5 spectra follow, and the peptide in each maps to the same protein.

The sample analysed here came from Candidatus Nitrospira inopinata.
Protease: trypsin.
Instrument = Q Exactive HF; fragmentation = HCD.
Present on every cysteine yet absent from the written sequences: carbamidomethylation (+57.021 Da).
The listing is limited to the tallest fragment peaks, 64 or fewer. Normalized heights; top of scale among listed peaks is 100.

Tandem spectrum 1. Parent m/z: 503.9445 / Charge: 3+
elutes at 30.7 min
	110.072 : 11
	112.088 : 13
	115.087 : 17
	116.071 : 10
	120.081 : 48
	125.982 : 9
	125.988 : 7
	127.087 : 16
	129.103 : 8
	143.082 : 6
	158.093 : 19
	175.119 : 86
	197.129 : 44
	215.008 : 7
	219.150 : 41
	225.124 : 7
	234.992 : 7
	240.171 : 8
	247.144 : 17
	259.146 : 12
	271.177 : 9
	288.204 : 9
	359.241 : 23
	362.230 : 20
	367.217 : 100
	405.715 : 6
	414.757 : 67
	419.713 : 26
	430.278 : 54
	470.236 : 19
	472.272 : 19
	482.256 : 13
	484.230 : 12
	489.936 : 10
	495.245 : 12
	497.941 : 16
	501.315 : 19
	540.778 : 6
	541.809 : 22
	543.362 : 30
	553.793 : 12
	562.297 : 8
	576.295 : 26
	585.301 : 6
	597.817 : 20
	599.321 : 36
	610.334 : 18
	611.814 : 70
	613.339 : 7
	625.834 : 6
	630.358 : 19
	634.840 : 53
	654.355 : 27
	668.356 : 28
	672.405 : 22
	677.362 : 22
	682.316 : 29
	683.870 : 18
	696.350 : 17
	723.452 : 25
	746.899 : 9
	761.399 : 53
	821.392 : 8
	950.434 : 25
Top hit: (-17.03)-QLADRDRELAALR (prob. 99%)
Peak assignments:
	110.072 : 11 "unknown"
	112.088 : 13 "imm. R-NH3"
	115.087 : 17 "internal-AA-CO"
	116.071 : 10 "unknown"
	120.081 : 48 "unknown"
	125.982 : 9 "unknown"
	125.988 : 7 "unknown"
	127.087 : 16 "unknown"
	129.103 : 8 "unknown"
	143.082 : 6 "internal-AA"
	158.093 : 19 "y1-NH3"
	175.119 : 86 "y1"
	197.129 : 44 "a2"
	215.008 : 7 "unknown"
	219.150 : 41 "unknown"
	225.124 : 7 "b2"
	234.992 : 7 "unknown"
	240.171 : 8 "unknown"
	247.144 : 17 "unknown"
	259.146 : 12 "unknown"
	271.177 : 9 "y2-NH3"
	288.204 : 9 "y2"
	359.241 : 23 "y3"
	362.230 : 20 "unknown"
	367.217 : 100 "unknown"
	405.715 : 6 "unknown"
	414.757 : 67 "y7²⁺"
	419.713 : 26 "b7²⁺"
	430.278 : 54 "y4"
	470.236 : 19 "unknown"
	472.272 : 19 "y8²⁺"
	482.256 : 13 "unknown"
	484.230 : 12 "b8²⁺"
	489.936 : 10 "unknown"
	495.245 : 12 "unknown"
	497.941 : 16 "parent-H2O³⁺"
	501.315 : 19 "unknown"
	540.778 : 6 "b9²⁺"
	541.809 : 22 "y9-NH3²⁺"
	543.362 : 30 "y5"
	553.793 : 12 "unknown"
	562.297 : 8 "unknown"
	576.295 : 26 "b10²⁺"
	585.301 : 6 "unknown"
	597.817 : 20 "unknown"
	599.321 : 36 "y10-NH3²⁺"
	610.334 : 18 "unknown"
	611.814 : 70 "b11²⁺"
	613.339 : 7 "unknown"
	625.834 : 6 "unknown"
	630.358 : 19 "unknown"
	634.840 : 53 "y11-NH3²⁺"
	654.355 : 27 "unknown"
	668.356 : 28 "b12²⁺"
	672.405 : 22 "y6"
	677.362 : 22 "unknown"
	682.316 : 29 "b6"
	683.870 : 18 "unknown"
	696.350 : 17 "unknown"
	723.452 : 25 "unknown"
	746.899 : 9 "unknown"
	761.399 : 53 "unknown"
	821.392 : 8 "b7-NH3"
	950.434 : 25 "b8-NH3"

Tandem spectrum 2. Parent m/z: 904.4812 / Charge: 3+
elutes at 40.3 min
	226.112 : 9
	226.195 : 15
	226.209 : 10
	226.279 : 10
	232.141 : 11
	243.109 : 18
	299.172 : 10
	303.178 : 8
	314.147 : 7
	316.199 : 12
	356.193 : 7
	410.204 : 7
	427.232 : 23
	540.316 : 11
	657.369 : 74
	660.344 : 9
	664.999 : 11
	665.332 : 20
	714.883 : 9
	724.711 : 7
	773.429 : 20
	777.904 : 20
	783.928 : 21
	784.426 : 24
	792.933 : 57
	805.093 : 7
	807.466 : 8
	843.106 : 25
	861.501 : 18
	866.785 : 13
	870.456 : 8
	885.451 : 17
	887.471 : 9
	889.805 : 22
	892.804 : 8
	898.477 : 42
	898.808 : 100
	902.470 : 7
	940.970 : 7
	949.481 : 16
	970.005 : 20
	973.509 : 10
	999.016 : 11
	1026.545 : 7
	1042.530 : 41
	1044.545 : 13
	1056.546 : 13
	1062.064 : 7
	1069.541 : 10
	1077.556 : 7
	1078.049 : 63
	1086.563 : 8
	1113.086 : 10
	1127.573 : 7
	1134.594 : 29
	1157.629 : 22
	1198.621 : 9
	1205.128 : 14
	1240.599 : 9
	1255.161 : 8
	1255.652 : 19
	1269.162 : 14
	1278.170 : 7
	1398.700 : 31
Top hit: LANQLASVQSDRDRLAAELATANQR (prob. 99%)
Peak assignments:
	226.112 : 9 "unknown"
	226.195 : 15 "unknown"
	226.209 : 10 "unknown"
	226.279 : 10 "unknown"
	232.141 : 11 "unknown"
	243.109 : 18 "internal-NQ"
	299.172 : 10 "b3"
	303.178 : 8 "y2"
	314.147 : 7 "internal-ANQ"
	316.199 : 12 "unknown"
	356.193 : 7 "internal-NQL"
	410.204 : 7 "b4-NH3"
	427.232 : 23 "b4"
	540.316 : 11 "b5"
	657.369 : 74 "y12²⁺"
	660.344 : 9 "y6"
	664.999 : 11 "unknown"
	665.332 : 20 "unknown"
	714.883 : 9 "y13²⁺"
	724.711 : 7 "unknown"
	773.429 : 20 "y7"
	777.904 : 20 "b14²⁺"
	783.928 : 21 "y14-H2O²⁺"
	784.426 : 24 "y14-NH3²⁺"
	792.933 : 57 "y14²⁺"
	805.093 : 7 "y22³⁺"
	807.466 : 8 "unknown"
	843.106 : 25 "y23³⁺"
	861.501 : 18 "unknown"
	866.785 : 13 "y24³⁺"
	870.456 : 8 "unknown"
	885.451 : 17 "y8-NH3"
	887.471 : 9 "unknown"
	889.805 : 22 "unknown"
	892.804 : 8 "unknown"
	898.477 : 42 "parent-H2O³⁺"
	898.808 : 100 "parent-NH3³⁺"
	902.470 : 7 "y8"
	940.970 : 7 "unknown"
	949.481 : 16 "y17-NH3²⁺"
	970.005 : 20 "b18²⁺"
	973.509 : 10 "y9"
	999.016 : 11 "y18-NH3²⁺"
	1026.545 : 7 "b19²⁺"
	1042.530 : 41 "y19-NH3²⁺"
	1044.545 : 13 "y10"
	1056.546 : 13 "unknown"
	1062.064 : 7 "b20²⁺"
	1069.541 : 10 "unknown"
	1077.556 : 7 "y20-H2O²⁺"
	1078.049 : 63 "y20-NH3²⁺"
	1086.563 : 8 "y20²⁺"
	1113.086 : 10 "unknown"
	1127.573 : 7 "b11"
	1134.594 : 29 "y21-NH3²⁺"
	1157.629 : 22 "y11"
	1198.621 : 9 "y22-NH3²⁺"
	1205.128 : 14 "b23²⁺"
	1240.599 : 9 "unknown"
	1255.161 : 8 "y23-H2O²⁺"
	1255.652 : 19 "y23-NH3²⁺"
	1269.162 : 14 "b24²⁺"
	1278.170 : 7 "unknown"
	1398.700 : 31 "b13"

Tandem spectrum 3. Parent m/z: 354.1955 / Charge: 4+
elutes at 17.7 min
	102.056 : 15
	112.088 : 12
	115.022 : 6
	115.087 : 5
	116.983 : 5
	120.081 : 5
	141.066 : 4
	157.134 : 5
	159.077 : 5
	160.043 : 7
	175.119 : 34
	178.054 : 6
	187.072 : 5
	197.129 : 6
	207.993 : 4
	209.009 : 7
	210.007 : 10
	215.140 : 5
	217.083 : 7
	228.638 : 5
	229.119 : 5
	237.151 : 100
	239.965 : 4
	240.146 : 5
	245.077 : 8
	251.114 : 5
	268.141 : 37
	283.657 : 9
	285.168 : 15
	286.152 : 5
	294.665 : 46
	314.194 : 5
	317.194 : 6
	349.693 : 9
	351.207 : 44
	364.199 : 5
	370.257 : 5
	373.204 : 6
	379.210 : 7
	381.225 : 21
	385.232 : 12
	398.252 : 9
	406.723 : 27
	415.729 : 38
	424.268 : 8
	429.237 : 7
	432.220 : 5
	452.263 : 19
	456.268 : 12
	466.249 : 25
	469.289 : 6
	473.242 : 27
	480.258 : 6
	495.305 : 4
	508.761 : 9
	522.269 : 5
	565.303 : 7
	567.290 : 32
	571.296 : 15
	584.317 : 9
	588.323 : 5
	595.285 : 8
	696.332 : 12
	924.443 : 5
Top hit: QRLADELDAARR (prob. 99%)
Peak assignments:
	102.056 : 15 "imm. E"
	112.088 : 12 "imm. R-NH3"
	115.022 : 6 "unknown"
	115.087 : 5 "unknown"
	116.983 : 5 "unknown"
	120.081 : 5 "unknown"
	141.066 : 4 "unknown"
	157.134 : 5 "unknown"
	159.077 : 5 "internal-AD-CO"
	160.043 : 7 "unknown"
	175.119 : 34 "y1"
	178.054 : 6 "unknown"
	187.072 : 5 "internal-AD"
	197.129 : 6 "unknown"
	207.993 : 4 "unknown"
	209.009 : 7 "unknown"
	210.007 : 10 "unknown"
	215.140 : 5 "unknown"
	217.083 : 7 "internal-DE-CO"
	228.638 : 5 "y4-NH3²⁺"
	229.119 : 5 "internal-LD"
	237.151 : 100 "y4²⁺"
	239.965 : 4 "unknown"
	240.146 : 5 "unknown"
	245.077 : 8 "internal-DE"
	251.114 : 5 "unknown"
	268.141 : 37 "b2-NH3"
	283.657 : 9 "b5-H2O²⁺"
	285.168 : 15 "b2"
	286.152 : 5 "y5-NH3²⁺"
	294.665 : 46 "y5²⁺"
	314.194 : 5 "y2-NH3"
	317.194 : 6 "unknown"
	349.693 : 9 "parent-H2O⁴⁺"
	351.207 : 44 "y6²⁺"
	364.199 : 5 "unknown"
	370.257 : 5 "a3"
	373.204 : 6 "unknown"
	379.210 : 7 "unknown"
	381.225 : 21 "b3-NH3"
	385.232 : 12 "y3-NH3"
	398.252 : 9 "b3"
	406.723 : 27 "y7-H2O²⁺"
	415.729 : 38 "y7²⁺"
	424.268 : 8 "unknown"
	429.237 : 7 "y11³⁺"
	432.220 : 5 "unknown"
	452.263 : 19 "b4-NH3"
	456.268 : 12 "y4-NH3"
	466.249 : 25 "unknown"
	469.289 : 6 "b4"
	473.242 : 27 "y8²⁺"
	480.258 : 6 "unknown"
	495.305 : 4 "unknown"
	508.761 : 9 "y9²⁺"
	522.269 : 5 "unknown"
	565.303 : 7 "y10²⁺"
	567.290 : 32 "b5-NH3"
	571.296 : 15 "y5-NH3"
	584.317 : 9 "b5"
	588.323 : 5 "y5"
	595.285 : 8 "unknown"
	696.332 : 12 "b6-NH3"
	924.443 : 5 "b8-NH3"

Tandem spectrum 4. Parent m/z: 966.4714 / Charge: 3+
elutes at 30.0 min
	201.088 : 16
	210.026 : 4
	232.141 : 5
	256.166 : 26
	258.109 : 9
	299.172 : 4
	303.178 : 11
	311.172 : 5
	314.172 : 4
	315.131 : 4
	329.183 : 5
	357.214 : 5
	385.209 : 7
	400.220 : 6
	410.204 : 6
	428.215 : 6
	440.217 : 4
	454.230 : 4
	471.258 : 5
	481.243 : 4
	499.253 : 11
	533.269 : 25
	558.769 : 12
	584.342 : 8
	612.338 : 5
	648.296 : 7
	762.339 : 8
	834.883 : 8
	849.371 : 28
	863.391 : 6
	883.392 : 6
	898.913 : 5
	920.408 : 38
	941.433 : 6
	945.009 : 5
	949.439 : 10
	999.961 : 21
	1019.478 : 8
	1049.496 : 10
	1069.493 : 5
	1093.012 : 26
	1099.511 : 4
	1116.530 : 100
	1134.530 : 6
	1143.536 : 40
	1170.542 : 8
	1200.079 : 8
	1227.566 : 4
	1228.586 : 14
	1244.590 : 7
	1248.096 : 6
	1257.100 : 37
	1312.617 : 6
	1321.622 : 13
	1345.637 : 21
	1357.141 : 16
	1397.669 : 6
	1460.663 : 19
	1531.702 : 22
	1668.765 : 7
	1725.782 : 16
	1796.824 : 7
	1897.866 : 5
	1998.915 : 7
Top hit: ALAEGGLTSVTTAGHADTQPVASNDTEAGR (prob. 99%)
Peak assignments:
	201.088 : 16 "internal-AE"
	210.026 : 4 "unknown"
	232.141 : 5 "y2"
	256.166 : 26 "b3"
	258.109 : 9 "internal-AEG"
	299.172 : 4 "unknown"
	303.178 : 11 "y3"
	311.172 : 5 "unknown"
	314.172 : 4 "internal-LAE"
	315.131 : 4 "internal-AEGG"
	329.183 : 5 "internal-GGLT"
	357.214 : 5 "a4"
	385.209 : 7 "b4"
	400.220 : 6 "unknown"
	410.204 : 6 "unknown"
	428.215 : 6 "unknown"
	440.217 : 4 "unknown"
	454.230 : 4 "unknown"
	471.258 : 5 "a6"
	481.243 : 4 "b6-H2O"
	499.253 : 11 "b6"
	533.269 : 25 "y5"
	558.769 : 12 "y11²⁺"
	584.342 : 8 "a7"
	612.338 : 5 "b7"
	648.296 : 7 "y6"
	762.339 : 8 "y7"
	834.883 : 8 "y16²⁺"
	849.371 : 28 "y8"
	863.391 : 6 "y17²⁺"
	883.392 : 6 "unknown"
	898.913 : 5 "y18²⁺"
	920.408 : 38 "y9"
	941.433 : 6 "unknown"
	945.009 : 5 "unknown"
	949.439 : 10 "y19²⁺"
	999.961 : 21 "y20²⁺"
	1019.478 : 8 "y10"
	1049.496 : 10 "y21²⁺"
	1069.493 : 5 "unknown"
	1093.012 : 26 "y22²⁺"
	1099.511 : 4 "y11-NH3"
	1116.530 : 100 "y11"
	1134.530 : 6 "y23-H2O²⁺"
	1143.536 : 40 "y23²⁺"
	1170.542 : 8 "unknown"
	1200.079 : 8 "y24²⁺"
	1227.566 : 4 "y12-NH3"
	1228.586 : 14 "y25²⁺"
	1244.590 : 7 "y12"
	1248.096 : 6 "y26-H2O²⁺"
	1257.100 : 37 "y26²⁺"
	1312.617 : 6 "y27-H2O²⁺"
	1321.622 : 13 "y27²⁺"
	1345.637 : 21 "y13"
	1357.141 : 16 "y28²⁺"
	1397.669 : 6 "unknown"
	1460.663 : 19 "y14"
	1531.702 : 22 "y15"
	1668.765 : 7 "y16"
	1725.782 : 16 "y17"
	1796.824 : 7 "y18"
	1897.866 : 5 "y19"
	1998.915 : 7 "y20"

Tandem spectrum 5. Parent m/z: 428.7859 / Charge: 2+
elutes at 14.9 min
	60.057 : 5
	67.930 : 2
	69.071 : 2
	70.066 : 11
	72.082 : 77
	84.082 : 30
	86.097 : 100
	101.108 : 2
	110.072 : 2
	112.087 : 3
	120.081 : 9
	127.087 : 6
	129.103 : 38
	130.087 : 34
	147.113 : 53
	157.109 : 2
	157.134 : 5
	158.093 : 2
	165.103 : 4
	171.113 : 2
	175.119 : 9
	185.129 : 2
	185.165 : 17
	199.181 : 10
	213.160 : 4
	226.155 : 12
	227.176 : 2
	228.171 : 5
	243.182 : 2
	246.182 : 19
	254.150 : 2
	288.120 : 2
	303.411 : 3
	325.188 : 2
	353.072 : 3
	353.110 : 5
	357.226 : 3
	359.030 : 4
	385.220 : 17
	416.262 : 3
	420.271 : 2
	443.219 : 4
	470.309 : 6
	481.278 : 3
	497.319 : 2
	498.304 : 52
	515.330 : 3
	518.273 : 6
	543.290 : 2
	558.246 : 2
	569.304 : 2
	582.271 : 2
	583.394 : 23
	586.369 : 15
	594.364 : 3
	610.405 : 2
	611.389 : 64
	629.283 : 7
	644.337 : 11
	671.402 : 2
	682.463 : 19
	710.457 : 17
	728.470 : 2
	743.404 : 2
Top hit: RVEIIVK (prob. 90%)
Peak assignments:
	60.057 : 5 "unknown"
	67.930 : 2 "unknown"
	69.071 : 2 "unknown"
	70.066 : 11 "unknown"
	72.082 : 77 "imm. V"
	84.082 : 30 "imm. K-NH3"
	86.097 : 100 "imm. L/I"
	101.108 : 2 "imm. K"
	110.072 : 2 "unknown"
	112.087 : 3 "imm. R-NH3"
	120.081 : 9 "unknown"
	127.087 : 6 "unknown"
	129.103 : 38 "y1-H2O"
	130.087 : 34 "y1-NH3"
	147.113 : 53 "y1"
	157.109 : 2 "unknown"
	157.134 : 5 "unknown"
	158.093 : 2 "unknown"
	165.103 : 4 "unknown"
	171.113 : 2 "unknown"
	175.119 : 9 "unknown"
	185.129 : 2 "unknown"
	185.165 : 17 "internal-IV-CO"
	199.181 : 10 "internal-II-CO"
	213.160 : 4 "internal-IV"
	226.155 : 12 "unknown"
	227.176 : 2 "internal-II"
	228.171 : 5 "y2-H2O"
	243.182 : 2 "unknown"
	246.182 : 19 "y2"
	254.150 : 2 "unknown"
	288.120 : 2 "unknown"
	303.411 : 3 "unknown"
	325.188 : 2 "unknown"
	353.072 : 3 "unknown"
	353.110 : 5 "unknown"
	357.226 : 3 "a3"
	359.030 : 4 "unknown"
	385.220 : 17 "b3"
	416.262 : 3 "unknown"
	420.271 : 2 "parent-NH3²⁺"
	443.219 : 4 "unknown"
	470.309 : 6 "a4"
	481.278 : 3 "b4-NH3"
	497.319 : 2 "unknown"
	498.304 : 52 "b4"
	515.330 : 3 "unknown"
	518.273 : 6 "unknown"
	543.290 : 2 "unknown"
	558.246 : 2 "unknown"
	569.304 : 2 "unknown"
	582.271 : 2 "unknown"
	583.394 : 23 "a5"
	586.369 : 15 "unknown"
	594.364 : 3 "b5-NH3"
	610.405 : 2 "unknown"
	611.389 : 64 "b5"
	629.283 : 7 "unknown"
	644.337 : 11 "unknown"
	671.402 : 2 "unknown"
	682.463 : 19 "a6"
	710.457 : 17 "b6"
	728.470 : 2 "unknown"
	743.404 : 2 "unknown"

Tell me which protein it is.
Putative Outer membrane protein, OmpA/MotB family (NITINOP_3176, A0A0S4L0I5).

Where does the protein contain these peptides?
QRLADELDAARR (66-77), QLADRDRELAALR (92-104), LANQLASVQSDRDRLAAELATANQR (113-137), ALAEGGLTSVTTAGHADTQPVASNDTEAGR (264-293), RVEIIVK (298-304).

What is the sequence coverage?
Covered: 87 of 304 residues = 29%.